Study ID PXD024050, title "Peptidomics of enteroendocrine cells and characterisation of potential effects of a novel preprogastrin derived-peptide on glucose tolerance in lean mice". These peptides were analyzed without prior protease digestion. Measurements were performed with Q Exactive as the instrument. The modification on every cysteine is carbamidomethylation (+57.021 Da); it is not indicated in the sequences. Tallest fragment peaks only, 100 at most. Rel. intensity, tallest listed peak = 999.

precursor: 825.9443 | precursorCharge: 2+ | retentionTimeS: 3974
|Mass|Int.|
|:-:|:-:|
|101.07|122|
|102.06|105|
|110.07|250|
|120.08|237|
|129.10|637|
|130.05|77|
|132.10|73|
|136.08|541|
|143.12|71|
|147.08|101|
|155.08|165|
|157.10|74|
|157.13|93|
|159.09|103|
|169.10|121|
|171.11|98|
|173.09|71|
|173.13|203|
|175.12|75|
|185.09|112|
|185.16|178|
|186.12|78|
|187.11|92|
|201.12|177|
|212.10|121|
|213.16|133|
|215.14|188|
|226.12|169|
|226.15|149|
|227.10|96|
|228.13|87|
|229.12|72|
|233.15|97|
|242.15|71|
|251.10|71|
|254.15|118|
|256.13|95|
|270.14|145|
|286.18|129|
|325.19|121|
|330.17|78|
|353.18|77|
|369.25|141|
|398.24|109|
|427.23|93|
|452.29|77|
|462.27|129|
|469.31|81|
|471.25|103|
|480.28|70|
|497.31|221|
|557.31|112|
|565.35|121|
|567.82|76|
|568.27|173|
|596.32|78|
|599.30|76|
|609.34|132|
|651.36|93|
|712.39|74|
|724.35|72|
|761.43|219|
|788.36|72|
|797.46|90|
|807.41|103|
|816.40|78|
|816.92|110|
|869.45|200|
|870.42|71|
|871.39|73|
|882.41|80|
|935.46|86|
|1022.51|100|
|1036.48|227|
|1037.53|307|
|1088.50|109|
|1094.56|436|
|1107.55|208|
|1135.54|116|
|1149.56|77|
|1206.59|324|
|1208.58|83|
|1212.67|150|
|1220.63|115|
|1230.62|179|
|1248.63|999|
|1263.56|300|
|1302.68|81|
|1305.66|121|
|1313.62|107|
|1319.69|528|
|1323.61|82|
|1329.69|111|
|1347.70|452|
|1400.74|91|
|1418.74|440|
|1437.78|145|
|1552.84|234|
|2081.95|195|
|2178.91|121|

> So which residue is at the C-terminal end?
That is threonine (T).

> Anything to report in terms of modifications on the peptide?
No modifications to list.

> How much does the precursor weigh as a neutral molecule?
1649.874 Da, i.e. (m/z − 1.00728) × 2.

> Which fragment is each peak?
233.15 y2 +LT
213.16 b2 +LV
609.34 b6
869.45 b8 +PY
1037.53 b10 +PA
1094.56 b11 +G
1248.63 b13 +PG
1347.70 b14 +V
1418.74 b15 +A
102.06 y1-H2O
215.14 y2-H2O
286.18 y3-H2O
1230.62 b13-H2O
1329.69 b14-H2O
1400.74 b15-H2O
185.16 a2
1220.63 a13
212.10 int GPG
226.12 int PAG
228.13 int GVA
254.15 int PGV
325.19 int PGVA
110.07 H immonium
136.08 Y immonium

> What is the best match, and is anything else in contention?
LVTGTHPYPAGPGVALT
Match confidence: near certain, 99%

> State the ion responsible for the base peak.
Assignment for m/z 1248.63: b13, i.e. the first 13 residues (LVTGTHPYPAGPG), charge 1+.

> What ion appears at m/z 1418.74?
The peak at m/z 1418.74 belongs to b15, i.e. the first 15 residues (LVTGTHPYPAGPGVA), charge 1+.